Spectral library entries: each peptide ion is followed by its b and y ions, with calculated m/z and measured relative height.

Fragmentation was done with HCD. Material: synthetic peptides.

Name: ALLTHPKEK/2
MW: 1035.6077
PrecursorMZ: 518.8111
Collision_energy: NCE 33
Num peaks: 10
147.113 70 y1
185.128 54 b2
276.155 11 y2
370.208 12 y6^2
426.751 37 y7^2
483.293 49 y8^2
501.303 100 y4
638.362 30 y5
739.410 54 y6
852.494 61 y7

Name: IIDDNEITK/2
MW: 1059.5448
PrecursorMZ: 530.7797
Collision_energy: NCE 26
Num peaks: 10
147.113 1 y1
227.175 20 b2
248.160 3 y2
342.202 2 b3
361.245 2 y3
474.238 3 y8^2
604.330 3 y5
719.357 6 y6
834.384 100 y7
947.468 21 y8

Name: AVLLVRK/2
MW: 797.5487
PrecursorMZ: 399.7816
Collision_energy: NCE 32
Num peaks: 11
147.113 1 y1
171.113 35 b2
258.187 3 y4^2
284.197 7 b3
303.214 4 y2
314.729 17 y5^2
364.263 4 y6^2
402.282 33 y3
515.366 61 y4
628.450 100 y5
727.519 3 y6

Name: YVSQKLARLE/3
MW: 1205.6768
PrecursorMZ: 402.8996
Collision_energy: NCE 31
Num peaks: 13
148.060 11 y1
261.145 5 y2
263.139 11 b2
365.235 16 y6^2
417.246 11 y3
429.264 8 y7^2
472.780 93 y8^2
473.777 13 b8^2
488.283 76 y4
522.314 49 y9^2
601.367 100 y5
729.462 77 y6
857.520 7 y7

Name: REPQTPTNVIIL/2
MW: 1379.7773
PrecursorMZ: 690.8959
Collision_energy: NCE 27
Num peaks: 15
245.186 23 y2
286.151 2 b2
358.270 1 y3
462.730 11 b8^2
511.262 2 b4
512.265 100 b9^2
568.807 25 b10^2
612.310 9 b5
625.349 8 b11^2
769.482 1 y7
810.410 2 b7
924.453 12 b8
1023.522 43 b9
1136.606 53 b10
1249.690 2 b11

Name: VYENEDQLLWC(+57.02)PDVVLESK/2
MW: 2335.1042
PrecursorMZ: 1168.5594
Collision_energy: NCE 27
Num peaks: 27
147.113 2 y1
234.145 20 y2
263.139 8 b2
363.187 13 y3
392.182 6 b3
476.271 28 y4
506.225 3 b4
575.340 25 y5
635.267 9 b5
674.408 9 y6
750.294 9 b6
789.435 2 y7
878.353 11 b7
886.488 70 y8
972.972 1 y16^2
991.437 26 b8
1046.519 100 y9
1104.521 19 b9
1232.598 95 y10
1290.600 13 b10
1345.682 56 y11
1450.631 7 b11
1458.766 16 y12
1586.825 6 y13
1701.852 7 y14
1830.894 2 y15
1944.937 1 y16

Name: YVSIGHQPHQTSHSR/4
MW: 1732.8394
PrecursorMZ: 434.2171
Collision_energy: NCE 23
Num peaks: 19
263.139 10 b2
350.171 1 b3
358.178 1 y6^2
405.531 2 y10^3
424.538 10 y11^3
426.707 1 y7^2
462.232 6 y12^3
475.234 6 y8^2
486.242 2 y4
491.243 100 y13^3
491.573 73 b13^3
524.266 15 y14^3
539.263 2 y9^2
587.290 3 y5
607.792 1 y10^2
636.303 18 y11^2
692.845 1 y12^2
715.348 2 y6
949.460 2 y8

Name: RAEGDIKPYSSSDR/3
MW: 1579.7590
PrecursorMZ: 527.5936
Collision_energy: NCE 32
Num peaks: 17
175.119 14 y1
357.188 4 b3
406.183 52 y7^2
414.210 2 b4
434.238 9 b8^2
464.210 6 y4
470.230 7 y8^2
515.769 3 b9^2
526.772 6 y9^2
529.237 100 b5
551.242 31 y5
642.321 38 b6
703.831 2 b13^2
714.305 25 y6
770.416 35 b7
811.358 90 y7
939.453 1 y8

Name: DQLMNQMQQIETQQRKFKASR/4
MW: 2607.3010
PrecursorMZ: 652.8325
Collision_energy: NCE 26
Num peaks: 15
175.119 5 y1
244.093 86 b2
357.177 36 b3
625.360 9 y10^2
627.004 18 y15^3
669.690 18 y16^3
689.881 18 y11^2
707.704 68 y17^3
746.423 18 y12^2
751.384 100 y18^3
789.079 95 y19^3
810.452 18 y13^2
874.482 18 y14^2
940.002 14 y15^2
1061.053 5 y17^2

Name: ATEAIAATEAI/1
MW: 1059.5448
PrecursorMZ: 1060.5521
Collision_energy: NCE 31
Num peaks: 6
173.092 16 b2
302.135 54 b3
373.172 100 b4
486.256 42 b5
557.293 40 b6
628.330 24 b7